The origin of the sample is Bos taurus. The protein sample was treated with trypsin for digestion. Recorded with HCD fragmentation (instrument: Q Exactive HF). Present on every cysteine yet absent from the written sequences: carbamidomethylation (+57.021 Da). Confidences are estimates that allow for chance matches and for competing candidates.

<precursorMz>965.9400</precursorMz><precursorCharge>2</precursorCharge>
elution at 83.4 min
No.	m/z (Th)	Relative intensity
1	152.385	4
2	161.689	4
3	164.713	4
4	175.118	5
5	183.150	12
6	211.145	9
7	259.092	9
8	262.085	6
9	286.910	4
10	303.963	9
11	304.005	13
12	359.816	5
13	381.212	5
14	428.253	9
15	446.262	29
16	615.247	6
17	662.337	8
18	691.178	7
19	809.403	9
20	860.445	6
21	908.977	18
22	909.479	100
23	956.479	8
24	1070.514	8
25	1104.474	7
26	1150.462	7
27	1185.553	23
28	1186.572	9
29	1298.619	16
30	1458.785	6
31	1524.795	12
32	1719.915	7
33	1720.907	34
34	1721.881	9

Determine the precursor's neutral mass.
1929.865 Da, where the mass equals 2 times (m/z − 1.00728).

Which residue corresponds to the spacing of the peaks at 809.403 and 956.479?
They sit 147.076 apart, and that matches phenylalanine (F) (residue mass 147.068).

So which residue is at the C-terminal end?
Lysine, symbol K.

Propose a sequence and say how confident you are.
- EELNM[Oxidation]IDNFFSEPTTK [0.99]

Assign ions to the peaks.
- y4, 446.262
- y6, 662.337
- y7, 809.403
- y8, 956.479
- y9, 1070.514
- y10, 1185.553
- y11, 1298.619
- b2, 259.092
- y4-H2O, 428.253
- b5-H2O, 615.247
- b9-H2O, 1104.474